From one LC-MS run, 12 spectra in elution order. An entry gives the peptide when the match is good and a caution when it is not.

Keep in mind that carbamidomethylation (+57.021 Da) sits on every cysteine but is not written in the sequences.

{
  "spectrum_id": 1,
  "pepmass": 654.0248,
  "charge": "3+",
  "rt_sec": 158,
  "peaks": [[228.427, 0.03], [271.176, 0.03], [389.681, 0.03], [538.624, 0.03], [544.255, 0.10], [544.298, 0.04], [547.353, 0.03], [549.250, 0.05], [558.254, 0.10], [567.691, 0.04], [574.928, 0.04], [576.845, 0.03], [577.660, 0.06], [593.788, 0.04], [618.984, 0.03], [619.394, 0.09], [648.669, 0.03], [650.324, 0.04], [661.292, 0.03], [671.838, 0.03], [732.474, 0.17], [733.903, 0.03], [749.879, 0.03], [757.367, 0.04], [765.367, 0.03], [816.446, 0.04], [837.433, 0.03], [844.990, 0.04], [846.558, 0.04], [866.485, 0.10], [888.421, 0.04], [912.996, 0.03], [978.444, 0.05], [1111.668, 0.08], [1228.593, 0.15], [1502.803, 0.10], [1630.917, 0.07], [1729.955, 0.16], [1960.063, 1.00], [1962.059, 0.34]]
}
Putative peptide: TEVKFEDEHLIFALLR
Conf.: very strong, 99%
Share of listed intensity explained: 59% | Backbone bonds with an ion: 8 of 15 | Neutral mass: 1959.053 Da
Ion assignments: y2-NH3 = 271.176; b9-H2O²⁺ = 549.250; b9²⁺ = 558.254; y5 = 619.394; y6 = 732.474; b8 = 978.444; y9 = 1111.668; b10 = 1228.593; y12 = 1502.803; y13 = 1630.917; y14 = 1729.955; precursor = 1960.063

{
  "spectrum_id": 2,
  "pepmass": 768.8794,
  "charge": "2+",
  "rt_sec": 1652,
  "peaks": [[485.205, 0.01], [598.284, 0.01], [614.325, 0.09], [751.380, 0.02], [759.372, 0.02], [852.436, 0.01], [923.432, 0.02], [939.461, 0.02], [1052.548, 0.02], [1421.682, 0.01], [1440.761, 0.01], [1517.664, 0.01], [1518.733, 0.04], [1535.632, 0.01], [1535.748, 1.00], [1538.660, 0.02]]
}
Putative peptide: [Gln->pyro-Glu]-QPEFLSTHPSPGTR
Conf.: strong, 90%
Share of listed intensity explained: 16% | Backbone bonds with an ion: 5 of 13 | Neutral mass: 1535.744 Da
Ion assignments: b4 = 485.205; b5 = 598.284; y6 = 614.325; y7 = 751.380; y8 = 852.436; b8 = 923.432; y9 = 939.461; y10 = 1052.548

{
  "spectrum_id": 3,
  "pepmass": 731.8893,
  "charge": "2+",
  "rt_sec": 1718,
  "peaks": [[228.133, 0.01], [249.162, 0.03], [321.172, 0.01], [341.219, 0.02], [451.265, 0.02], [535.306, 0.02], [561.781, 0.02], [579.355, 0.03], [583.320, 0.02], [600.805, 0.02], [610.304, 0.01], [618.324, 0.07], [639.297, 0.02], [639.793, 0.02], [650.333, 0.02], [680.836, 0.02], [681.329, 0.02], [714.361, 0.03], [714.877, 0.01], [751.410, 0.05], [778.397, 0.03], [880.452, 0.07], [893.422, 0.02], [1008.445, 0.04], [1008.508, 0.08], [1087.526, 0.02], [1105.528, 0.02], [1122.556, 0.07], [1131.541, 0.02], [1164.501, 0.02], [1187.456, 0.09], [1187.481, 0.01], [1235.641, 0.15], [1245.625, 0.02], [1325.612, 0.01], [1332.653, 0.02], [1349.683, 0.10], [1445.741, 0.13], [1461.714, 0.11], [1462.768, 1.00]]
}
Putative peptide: LNLNQEGDKYIR
Conf.: very strong, 99%
Share of listed intensity explained: 70% | Backbone bonds with an ion: 8 of 11 | Neutral mass: 1461.764 Da
Ion assignments: b2 = 228.133; b3 = 341.219; y3 = 451.265; y9²⁺ = 561.781; y4 = 579.355; b5 = 583.320; y10²⁺ = 618.324; y6 = 751.410; y7 = 880.452; y8 = 1008.508; y9-NH3 = 1105.528; y9 = 1122.556; y10 = 1235.641; y11-NH3 = 1332.653; y11 = 1349.683; precursor = 1462.768

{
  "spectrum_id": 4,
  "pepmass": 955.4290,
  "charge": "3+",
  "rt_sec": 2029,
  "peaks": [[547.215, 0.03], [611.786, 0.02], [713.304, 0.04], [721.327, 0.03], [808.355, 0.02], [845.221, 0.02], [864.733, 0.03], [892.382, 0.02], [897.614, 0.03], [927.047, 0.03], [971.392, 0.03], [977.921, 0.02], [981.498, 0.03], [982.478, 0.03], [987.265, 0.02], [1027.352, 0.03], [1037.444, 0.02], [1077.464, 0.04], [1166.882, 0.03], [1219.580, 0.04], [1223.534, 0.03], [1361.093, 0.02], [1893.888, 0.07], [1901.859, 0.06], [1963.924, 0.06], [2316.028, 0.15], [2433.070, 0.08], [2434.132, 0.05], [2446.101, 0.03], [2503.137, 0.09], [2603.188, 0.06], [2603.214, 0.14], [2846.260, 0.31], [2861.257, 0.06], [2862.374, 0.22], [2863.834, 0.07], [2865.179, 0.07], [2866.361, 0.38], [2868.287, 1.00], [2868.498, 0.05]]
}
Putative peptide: TCVADESHAGCEKSLHTLFGDELCK
Conf.: strong, 90%
Share of listed intensity explained: 13% | Backbone bonds with an ion: 7 of 24 | Neutral mass: 2863.265 Da
Ion assignments: b5 = 547.215; y6 = 721.327; b9 = 971.392; y10 = 1219.580; y16 = 1893.888; b21 = 2316.028; y21 = 2433.070; y23 = 2603.188

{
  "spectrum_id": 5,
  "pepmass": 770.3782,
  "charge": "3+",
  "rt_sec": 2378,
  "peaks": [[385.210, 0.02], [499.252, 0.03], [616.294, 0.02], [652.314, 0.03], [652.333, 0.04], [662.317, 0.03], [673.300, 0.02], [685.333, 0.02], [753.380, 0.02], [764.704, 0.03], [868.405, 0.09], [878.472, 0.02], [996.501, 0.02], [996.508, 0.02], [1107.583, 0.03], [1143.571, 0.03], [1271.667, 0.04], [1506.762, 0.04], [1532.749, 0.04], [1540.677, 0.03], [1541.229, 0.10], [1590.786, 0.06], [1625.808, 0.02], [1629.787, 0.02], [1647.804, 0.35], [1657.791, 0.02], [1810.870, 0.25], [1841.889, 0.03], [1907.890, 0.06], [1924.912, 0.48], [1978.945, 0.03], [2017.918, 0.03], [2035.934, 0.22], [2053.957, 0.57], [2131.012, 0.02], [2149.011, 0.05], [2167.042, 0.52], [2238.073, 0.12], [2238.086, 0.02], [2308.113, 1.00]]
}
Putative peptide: AAIENYGGFDKFKTDFSEAAK
Conf.: very strong, 99%
Share of listed intensity explained: 65% | Backbone bonds with an ion: 12 of 20 | Neutral mass: 2308.113 Da
Ion assignments: b4 = 385.210; b5 = 499.252; y6 = 652.333; b6 = 662.317; y12-NH3²⁺ = 685.333; precursor-NH3³⁺ = 764.704; y8 = 868.405; y9 = 996.501; y10 = 1143.571; y11 = 1271.667; y14 = 1590.786; y15-H2O = 1629.787; y15 = 1647.804; b15 = 1657.791; y16 = 1810.870; y17-NH3 = 1907.890; y17 = 1924.912; y18-H2O = 2035.934; y18 = 2053.957; y19 = 2167.042; y20 = 2238.073

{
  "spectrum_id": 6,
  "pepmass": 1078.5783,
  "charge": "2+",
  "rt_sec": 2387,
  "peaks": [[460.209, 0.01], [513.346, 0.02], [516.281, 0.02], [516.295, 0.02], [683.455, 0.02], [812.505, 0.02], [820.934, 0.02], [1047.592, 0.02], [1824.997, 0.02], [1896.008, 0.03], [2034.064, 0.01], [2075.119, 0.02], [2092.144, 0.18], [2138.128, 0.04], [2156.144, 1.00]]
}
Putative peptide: IM[Oxidation]AALLENNQTEEGIRLPK
Conf.: strong, 90%
Share of listed intensity explained: 79% | Backbone bonds with an ion: 6 of 18 | Neutral mass: 2155.142 Da
Ion assignments: y4 = 513.346; b5 = 516.281; y6 = 683.455; y7 = 812.505; y14²⁺ = 820.934; y16 = 1824.997; y17 = 1896.008; precursor = 2156.144

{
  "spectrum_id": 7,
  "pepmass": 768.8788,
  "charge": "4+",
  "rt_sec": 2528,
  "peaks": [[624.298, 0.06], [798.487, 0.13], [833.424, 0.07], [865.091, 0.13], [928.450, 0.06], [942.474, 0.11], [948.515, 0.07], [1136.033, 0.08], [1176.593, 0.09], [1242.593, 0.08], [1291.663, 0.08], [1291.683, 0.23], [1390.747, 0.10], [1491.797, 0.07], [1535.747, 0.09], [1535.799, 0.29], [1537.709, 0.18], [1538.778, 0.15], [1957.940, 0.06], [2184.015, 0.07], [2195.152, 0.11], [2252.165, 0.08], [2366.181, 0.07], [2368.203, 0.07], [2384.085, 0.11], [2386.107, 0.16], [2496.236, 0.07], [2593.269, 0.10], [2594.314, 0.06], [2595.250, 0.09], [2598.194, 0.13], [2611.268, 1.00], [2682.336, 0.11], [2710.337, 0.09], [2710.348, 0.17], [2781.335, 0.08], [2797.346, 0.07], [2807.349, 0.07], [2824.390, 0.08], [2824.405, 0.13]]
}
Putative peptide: LLNSITRPGSDHVTLKYPSDGDEDVNVM
Conf.: strong, 90%
Share of listed intensity explained: 46% | Backbone bonds with an ion: 11 of 27 | Neutral mass: 3071.486 Da
Ion assignments: b7 = 798.487; b17²⁺ = 948.515; b12 = 1291.683; b13 = 1390.747; b14 = 1491.797; b20 = 2195.152; b21 = 2252.165; b23 = 2496.236; b24-H2O = 2593.269; b24 = 2611.268; a25 = 2682.336; b25 = 2710.337; b26-NH3 = 2807.349; b26 = 2824.390

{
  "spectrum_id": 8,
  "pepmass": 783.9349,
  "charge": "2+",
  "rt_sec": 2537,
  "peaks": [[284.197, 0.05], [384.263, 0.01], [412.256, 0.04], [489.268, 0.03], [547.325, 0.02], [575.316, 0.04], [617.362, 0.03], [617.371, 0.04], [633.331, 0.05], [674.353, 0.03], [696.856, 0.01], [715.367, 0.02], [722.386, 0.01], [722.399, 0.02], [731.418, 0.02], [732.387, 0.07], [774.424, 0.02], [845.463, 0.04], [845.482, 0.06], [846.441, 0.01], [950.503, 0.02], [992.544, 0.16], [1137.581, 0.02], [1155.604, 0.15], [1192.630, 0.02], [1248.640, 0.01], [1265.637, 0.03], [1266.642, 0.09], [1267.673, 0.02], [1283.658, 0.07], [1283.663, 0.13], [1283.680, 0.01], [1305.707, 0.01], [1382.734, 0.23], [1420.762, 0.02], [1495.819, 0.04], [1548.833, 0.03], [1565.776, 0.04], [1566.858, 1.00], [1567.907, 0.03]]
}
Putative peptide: ALVQYFLDKNIDK
Conf.: very strong, 99%
Share of listed intensity explained: 85% | Backbone bonds with an ion: 12 of 12 | Neutral mass: 1565.855 Da
Ion assignments: b3 = 284.197; a4 = 384.263; b4 = 412.256; y4 = 489.268; a5 = 547.325; b5 = 575.316; y5 = 617.362; y10-H2O²⁺ = 633.331; y6-NH3 = 715.367; b6 = 722.386; y6 = 732.387; y7 = 845.482; b8 = 950.503; y8 = 992.544; y9-H2O = 1137.581; y9 = 1155.604; b10 = 1192.630; y10-H2O = 1265.637; y10-NH3 = 1266.642; y10 = 1283.663; b11 = 1305.707; y11 = 1382.734; b12 = 1420.762; y12 = 1495.819; precursor = 1566.858

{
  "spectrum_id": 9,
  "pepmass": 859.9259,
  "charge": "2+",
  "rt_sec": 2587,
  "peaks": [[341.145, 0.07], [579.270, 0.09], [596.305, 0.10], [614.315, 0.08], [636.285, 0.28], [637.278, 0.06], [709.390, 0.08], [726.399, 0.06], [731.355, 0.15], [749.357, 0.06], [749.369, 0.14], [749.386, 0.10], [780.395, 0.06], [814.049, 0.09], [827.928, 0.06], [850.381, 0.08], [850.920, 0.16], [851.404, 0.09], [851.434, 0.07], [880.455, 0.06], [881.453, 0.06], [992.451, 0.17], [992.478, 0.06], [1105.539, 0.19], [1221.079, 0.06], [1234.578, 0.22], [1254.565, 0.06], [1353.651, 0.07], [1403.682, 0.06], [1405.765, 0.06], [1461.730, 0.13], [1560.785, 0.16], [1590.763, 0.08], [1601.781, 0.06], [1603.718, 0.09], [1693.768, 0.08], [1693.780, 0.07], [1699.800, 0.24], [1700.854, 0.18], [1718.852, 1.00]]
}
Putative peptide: ASVGGLEINEIGGMM[Oxidation]PK
Conf.: weak, 50%
Also possible: ASVGGLEINEIGGM[Oxidation]MPK [weak, 50%]
Same sequence; the site is what is uncertain.
Neutral mass: 1717.837 Da
Ion assignments (first sequence): y5 = 579.270; b7-H2O = 596.305; b7 = 614.315; y6 = 636.285; b8-H2O = 709.390; y14²⁺ = 731.355; y7 = 749.369; precursor-CH4SO²⁺ = 827.928; precursor-H2O²⁺ = 850.920; precursor-NH3²⁺ = 851.404; y9 = 992.451; y10 = 1105.539; y11 = 1234.578; y14 = 1461.730; y15 = 1560.785; precursor = 1718.852

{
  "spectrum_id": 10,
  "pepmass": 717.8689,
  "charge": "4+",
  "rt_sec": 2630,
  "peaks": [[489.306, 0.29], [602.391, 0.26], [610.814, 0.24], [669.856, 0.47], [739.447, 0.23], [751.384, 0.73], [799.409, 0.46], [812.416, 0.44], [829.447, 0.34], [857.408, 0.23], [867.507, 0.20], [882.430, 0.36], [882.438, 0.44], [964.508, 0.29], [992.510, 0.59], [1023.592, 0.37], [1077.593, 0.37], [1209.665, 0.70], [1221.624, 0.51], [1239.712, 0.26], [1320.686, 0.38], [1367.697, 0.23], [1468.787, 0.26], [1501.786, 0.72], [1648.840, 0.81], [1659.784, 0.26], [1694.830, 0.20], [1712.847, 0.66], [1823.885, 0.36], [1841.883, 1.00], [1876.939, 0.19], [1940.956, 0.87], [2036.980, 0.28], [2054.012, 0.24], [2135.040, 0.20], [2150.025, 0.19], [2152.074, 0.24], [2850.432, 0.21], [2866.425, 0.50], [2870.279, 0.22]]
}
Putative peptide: KKSQVEEYLDFYEGEGVQHIAVATK
Conf.: very strong, 99%
Share of listed intensity explained: 51% | Backbone bonds with an ion: 12 of 24 | Neutral mass: 2867.446 Da
Ion assignments: y5 = 489.306; y6 = 602.391; b10²⁺ = 610.814; y13²⁺ = 669.856; y7 = 739.447; y14²⁺ = 751.384; b7-NH3 = 812.416; b7 = 829.447; y8 = 867.507; y16²⁺ = 882.430; a8 = 964.508; b8 = 992.510; y10 = 1023.592; y12 = 1209.665; y13-H2O = 1320.686; b11 = 1367.697; y14 = 1501.786; y15 = 1648.840; b13 = 1659.784; y17 = 1876.939

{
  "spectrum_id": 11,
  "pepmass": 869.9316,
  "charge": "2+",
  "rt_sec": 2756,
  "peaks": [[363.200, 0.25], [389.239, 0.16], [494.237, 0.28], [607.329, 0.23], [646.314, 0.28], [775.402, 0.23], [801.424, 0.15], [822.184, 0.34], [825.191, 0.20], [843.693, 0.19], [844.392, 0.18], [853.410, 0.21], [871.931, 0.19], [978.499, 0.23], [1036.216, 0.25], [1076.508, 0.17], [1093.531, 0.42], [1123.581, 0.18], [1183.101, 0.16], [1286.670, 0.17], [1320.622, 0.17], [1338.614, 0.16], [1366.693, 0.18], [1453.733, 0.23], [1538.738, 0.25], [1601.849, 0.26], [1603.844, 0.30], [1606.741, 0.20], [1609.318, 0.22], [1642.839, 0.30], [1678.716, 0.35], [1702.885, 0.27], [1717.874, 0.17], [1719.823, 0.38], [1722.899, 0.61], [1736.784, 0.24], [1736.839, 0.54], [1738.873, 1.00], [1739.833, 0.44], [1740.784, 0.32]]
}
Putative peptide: LSLSNMDNSGLLMTSR
Conf.: strong, 90%
Share of listed intensity explained: 22% | Backbone bonds with an ion: 7 of 15 | Neutral mass: 1737.849 Da
Ion assignments: y3 = 363.200; y4 = 494.237; y5 = 607.329; b6 = 646.314; y9 = 978.499; y10-NH3 = 1076.508; y10 = 1093.531; y12-H2O = 1320.622; y12 = 1338.614; y14 = 1538.738

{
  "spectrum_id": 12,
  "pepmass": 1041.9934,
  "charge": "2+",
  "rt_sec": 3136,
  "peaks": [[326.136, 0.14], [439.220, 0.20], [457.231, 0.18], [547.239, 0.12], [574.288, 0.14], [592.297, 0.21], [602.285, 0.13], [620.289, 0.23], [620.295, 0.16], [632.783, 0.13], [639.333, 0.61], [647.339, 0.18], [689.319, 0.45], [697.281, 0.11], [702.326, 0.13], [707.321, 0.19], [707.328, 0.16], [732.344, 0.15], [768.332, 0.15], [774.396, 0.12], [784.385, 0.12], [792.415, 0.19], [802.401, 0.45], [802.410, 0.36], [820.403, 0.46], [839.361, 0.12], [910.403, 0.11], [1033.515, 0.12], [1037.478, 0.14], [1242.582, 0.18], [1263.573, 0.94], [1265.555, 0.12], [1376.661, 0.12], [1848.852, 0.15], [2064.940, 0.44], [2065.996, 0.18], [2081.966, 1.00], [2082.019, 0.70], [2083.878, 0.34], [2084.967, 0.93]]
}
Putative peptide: EVDIYSIPEGWM[Oxidation]GLDAGSK
Conf.: strong, 90%
Share of listed intensity explained: 33% | Backbone bonds with an ion: 6 of 18 | Neutral mass: 2081.972 Da
Ion assignments: b3-H2O = 326.136; b4-H2O = 439.220; b4 = 457.231; a5 = 592.297; b5-H2O = 602.285; b5 = 620.295; y7 = 647.339; b6-H2O = 689.319; b6 = 707.328; y14²⁺ = 732.344; b7-H2O = 802.401; y10 = 1037.478; y12 = 1263.573; y13 = 1376.661

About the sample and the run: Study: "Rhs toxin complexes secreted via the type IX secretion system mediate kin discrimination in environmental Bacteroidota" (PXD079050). Organism of origin: Chryseobacterium nematophagum. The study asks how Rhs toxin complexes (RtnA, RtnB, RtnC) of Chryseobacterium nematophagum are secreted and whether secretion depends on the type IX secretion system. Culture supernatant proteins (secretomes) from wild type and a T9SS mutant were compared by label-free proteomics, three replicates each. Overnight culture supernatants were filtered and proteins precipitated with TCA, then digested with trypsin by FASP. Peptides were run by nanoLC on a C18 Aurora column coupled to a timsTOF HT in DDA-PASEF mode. Sample details: material: culture supernatant (secreted proteins); time: overnight culture; extract: TCA precipitation. Digest: trypsin. The peptides were measured on timsTOF HT.